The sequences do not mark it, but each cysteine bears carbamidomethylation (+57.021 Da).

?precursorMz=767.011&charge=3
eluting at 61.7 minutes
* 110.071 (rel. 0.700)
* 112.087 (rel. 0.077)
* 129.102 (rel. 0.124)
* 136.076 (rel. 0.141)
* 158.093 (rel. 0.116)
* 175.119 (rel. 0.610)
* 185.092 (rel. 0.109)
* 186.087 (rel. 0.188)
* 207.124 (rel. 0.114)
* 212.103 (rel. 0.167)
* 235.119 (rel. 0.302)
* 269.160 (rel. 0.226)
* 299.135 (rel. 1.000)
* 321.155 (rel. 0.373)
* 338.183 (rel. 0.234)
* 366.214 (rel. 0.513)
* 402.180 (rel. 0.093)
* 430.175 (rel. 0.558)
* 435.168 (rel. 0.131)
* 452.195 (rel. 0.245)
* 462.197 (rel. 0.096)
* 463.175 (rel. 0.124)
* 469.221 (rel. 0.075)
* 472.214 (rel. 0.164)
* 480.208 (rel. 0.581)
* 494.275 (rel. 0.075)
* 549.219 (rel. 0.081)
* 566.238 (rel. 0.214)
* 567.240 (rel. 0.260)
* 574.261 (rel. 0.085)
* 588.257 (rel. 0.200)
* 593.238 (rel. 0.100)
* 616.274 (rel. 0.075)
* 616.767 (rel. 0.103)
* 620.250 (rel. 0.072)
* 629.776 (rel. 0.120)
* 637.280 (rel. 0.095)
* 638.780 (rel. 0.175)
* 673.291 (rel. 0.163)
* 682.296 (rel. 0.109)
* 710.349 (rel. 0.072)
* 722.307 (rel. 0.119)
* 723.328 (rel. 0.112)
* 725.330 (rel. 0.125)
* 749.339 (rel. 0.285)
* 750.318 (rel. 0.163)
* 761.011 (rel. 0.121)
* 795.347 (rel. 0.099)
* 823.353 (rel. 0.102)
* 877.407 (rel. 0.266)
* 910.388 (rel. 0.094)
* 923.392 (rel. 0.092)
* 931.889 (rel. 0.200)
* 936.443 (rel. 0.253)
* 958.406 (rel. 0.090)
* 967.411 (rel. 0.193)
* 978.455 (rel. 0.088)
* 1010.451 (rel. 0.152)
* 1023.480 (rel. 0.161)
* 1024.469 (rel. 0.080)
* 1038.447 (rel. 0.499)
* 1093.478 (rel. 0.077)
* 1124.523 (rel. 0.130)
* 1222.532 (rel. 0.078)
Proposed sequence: RAEDSYTSQHTSPESEGAPHL - firm, 99%
Calculated mass: 2298.0149 Da | Taxon: Mus musculus | Measured neutral mass: 2298.011 Da | Order not shown by the fragments: R1-D4, S5-Y6, P13-E14, S15-E16, H20-L21
Labelled peaks: 110.07 -> immonium H | 112.09 -> immonium R-NH3 | 136.08 -> immonium Y | 269.16 -> y2 | 366.21 -> y3 | 472.21 -> b4 | 480.21 -> int YTSQ | 494.28 -> y5 | 588.26 -> b10++ | 629.78 -> b11-H2O++ | 638.78 -> b11++ | 673.29 -> b12-H2O++ | 682.30 -> b12++ | 710.35 -> y7 | 722.31 -> b6 | 761.01 -> parent-H2O+++ | 795.35 -> b14++ | 823.35 -> b7 | 910.39 -> b8 | 931.89 -> b17++ | 936.44 -> y9 | 958.41 -> b18-H2O++ | 967.41 -> b18++ | 1010.45 -> a9 | 1023.48 -> y10 | 1038.45 -> b9 | 1124.52 -> y11

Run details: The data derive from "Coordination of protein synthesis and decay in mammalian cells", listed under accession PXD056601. Sampled organism(s): Mus musculus. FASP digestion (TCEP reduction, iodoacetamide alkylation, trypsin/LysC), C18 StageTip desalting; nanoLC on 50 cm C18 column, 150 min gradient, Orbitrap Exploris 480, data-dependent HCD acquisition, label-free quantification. Digestion of the proteins employed trypsin. Measured on Orbitrap Exploris 480 (HCD).